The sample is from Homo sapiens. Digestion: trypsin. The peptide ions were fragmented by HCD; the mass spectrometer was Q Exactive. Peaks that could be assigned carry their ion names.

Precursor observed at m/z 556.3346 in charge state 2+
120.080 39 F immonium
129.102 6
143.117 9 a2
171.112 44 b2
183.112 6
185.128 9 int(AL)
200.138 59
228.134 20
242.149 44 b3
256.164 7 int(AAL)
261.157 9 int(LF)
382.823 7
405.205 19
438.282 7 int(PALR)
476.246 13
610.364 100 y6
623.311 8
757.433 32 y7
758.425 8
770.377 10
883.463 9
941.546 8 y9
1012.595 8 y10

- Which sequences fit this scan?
  1. VAALFPALRPG (secure)

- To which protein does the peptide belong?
  Sequestosome-1 (SQSTM1, Q13501), residues 51 to 61.

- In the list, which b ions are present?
  b2 and b3.